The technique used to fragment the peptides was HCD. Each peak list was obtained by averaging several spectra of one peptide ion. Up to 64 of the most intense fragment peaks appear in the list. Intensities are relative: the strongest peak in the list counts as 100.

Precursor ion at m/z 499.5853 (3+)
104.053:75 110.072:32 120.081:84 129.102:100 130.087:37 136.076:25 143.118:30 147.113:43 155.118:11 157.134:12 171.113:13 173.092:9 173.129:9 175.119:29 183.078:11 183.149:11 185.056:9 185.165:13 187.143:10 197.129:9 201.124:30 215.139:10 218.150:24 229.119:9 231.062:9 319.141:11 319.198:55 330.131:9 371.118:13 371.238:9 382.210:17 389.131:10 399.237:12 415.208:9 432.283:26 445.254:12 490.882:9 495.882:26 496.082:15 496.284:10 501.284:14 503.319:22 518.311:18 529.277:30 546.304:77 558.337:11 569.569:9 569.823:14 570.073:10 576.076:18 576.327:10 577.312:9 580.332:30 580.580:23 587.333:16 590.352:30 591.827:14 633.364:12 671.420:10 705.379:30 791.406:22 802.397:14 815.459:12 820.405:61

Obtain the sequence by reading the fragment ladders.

Precursor m/z 499.5853, charge 3+, neutral mass 1495.734 Da.

y series, C-terminal end first, starting from the mass of water plus a proton (19.018):
y1 147.113: +128.095 = K
y2 218.150: +71.037 = A
y3 319.198: +101.048 = T
y4 432.283: +113.085 = L/I
y5 503.319: +71.036 = A
y6 590.352: +87.033 = S
y7 705.379: +115.027 = D
y8 820.405: +115.026 = D
Remainder from the last y ion to MH+: 676.34 = an unassigned stretch

b series read N-terminus first; origin at a proton (1.007):
b 399.237: +398.230 = an unassigned stretch
b 546.304: +147.067 = F

The complement of y 820.405 lies 131.04 from b 546.304: M

Together the steps give <398.230>FMDDSALTAK, with each open stretch written as its mass. Each L may be isoleucine.

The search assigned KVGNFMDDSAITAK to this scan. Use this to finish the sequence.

The gap of 398.230 is KVGN, calculated 398.228.
Total: 1495.734 Da calculated, 1495.734 Da from the precursor.

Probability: 99%
Ion assignments:
  129.102 y1-18
  120.081 immonium F
  546.304 b5
  104.053 immonium M
  820.405 y8
  319.198 y3
  147.113 y1
  130.087 y1-17
  201.124 y2-17
  529.277 b5-17
  590.352 y6
  705.379 y7
  432.283 y4
  218.150 y2
  503.319 y5
  518.311 a5
  382.210 b4-17
  802.397 y8-18
  399.237 b4
  319.141 internal GNF
  215.139 internal IT
  187.143 internal IT-28
  389.131 internal DDSA
  371.238 a4
  197.129 internal IT-18
  231.062 internal DD
  173.092 internal TA